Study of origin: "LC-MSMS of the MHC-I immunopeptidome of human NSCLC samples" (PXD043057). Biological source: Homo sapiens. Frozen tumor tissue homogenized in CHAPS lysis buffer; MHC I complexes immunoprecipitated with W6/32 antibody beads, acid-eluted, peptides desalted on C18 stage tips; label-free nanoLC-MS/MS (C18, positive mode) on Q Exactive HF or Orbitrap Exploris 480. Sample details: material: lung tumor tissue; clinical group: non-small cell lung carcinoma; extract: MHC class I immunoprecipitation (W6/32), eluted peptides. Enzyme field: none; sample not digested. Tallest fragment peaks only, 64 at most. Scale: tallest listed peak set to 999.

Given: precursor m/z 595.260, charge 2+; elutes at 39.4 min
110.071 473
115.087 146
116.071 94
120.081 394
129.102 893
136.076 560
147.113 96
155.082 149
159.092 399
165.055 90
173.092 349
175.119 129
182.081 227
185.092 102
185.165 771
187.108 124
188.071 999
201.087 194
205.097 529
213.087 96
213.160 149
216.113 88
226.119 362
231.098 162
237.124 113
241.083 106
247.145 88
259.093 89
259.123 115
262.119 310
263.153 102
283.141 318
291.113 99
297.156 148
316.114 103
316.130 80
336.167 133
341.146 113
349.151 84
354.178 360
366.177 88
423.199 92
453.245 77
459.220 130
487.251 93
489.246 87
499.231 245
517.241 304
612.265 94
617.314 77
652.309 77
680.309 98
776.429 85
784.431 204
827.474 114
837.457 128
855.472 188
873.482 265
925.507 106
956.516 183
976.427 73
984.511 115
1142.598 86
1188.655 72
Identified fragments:
m/z 205.097: y1
m/z 262.119: y2
m/z 349.151: y3
m/z 201.087: b2
m/z 316.114: b3
m/z 612.265: b6
m/z 173.092: a2
m/z 159.092: immonium W
Potential peptides: {"AEDPQASAASGW": "confident, 99%"}
Modified residues: none | Explained intensity: 16% | Backbone bonds with an ion: 6 of 11 | Organism: Homo sapiens | Neutral mass: 1188.505 Da | Order taken from the database: A1-E2, P4-A6, S7-A9